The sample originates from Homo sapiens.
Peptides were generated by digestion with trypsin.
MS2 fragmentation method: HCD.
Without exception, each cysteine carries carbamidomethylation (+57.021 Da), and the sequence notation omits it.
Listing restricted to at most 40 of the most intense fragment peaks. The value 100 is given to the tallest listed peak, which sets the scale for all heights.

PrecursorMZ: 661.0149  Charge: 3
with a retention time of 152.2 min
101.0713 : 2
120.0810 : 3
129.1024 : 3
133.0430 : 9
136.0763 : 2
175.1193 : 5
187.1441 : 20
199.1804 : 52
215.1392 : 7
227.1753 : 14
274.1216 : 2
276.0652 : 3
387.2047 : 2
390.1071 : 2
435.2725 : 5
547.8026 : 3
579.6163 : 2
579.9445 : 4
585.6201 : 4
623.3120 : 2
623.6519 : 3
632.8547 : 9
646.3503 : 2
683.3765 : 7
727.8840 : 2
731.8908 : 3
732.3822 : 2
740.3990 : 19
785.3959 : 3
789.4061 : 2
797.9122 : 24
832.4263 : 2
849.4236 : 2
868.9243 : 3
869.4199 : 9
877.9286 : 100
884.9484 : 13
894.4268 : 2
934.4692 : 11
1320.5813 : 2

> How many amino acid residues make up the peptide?
Residues: 17.

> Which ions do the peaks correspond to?
- y1 +R, 175.1193
- y3 +IF, 435.2725
- y9²⁺, 547.8026
- y11²⁺ +GI, 632.8547
- y12²⁺ +T, 683.3765
- y13²⁺ +N, 740.3990
- y14²⁺ +D, 797.9122
- y15²⁺ +C, 877.9286
- y15³⁺, 585.6201
- y16²⁺ +I, 934.4692
- y16³⁺, 623.3120
- b2 +II, 227.1753
- b3 +C, 387.2047
- y13-NH3²⁺, 731.8908
- y14-NH3²⁺, 789.4061
- y15-H2O²⁺, 868.9243
- b8-H2O, 869.4199
- a2, 199.1804
- internal IT-CO, 187.1441
- internal IT, 215.1392
- internal IC, 274.1216
- internal CD, 276.0652
- internal CDN, 390.1071
- imm(F), 120.0810
- imm(C(cam)), 133.0430
- y16³⁺ M+1, 623.6519

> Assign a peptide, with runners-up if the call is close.
IICDNTGITTVSRDIFR (confident)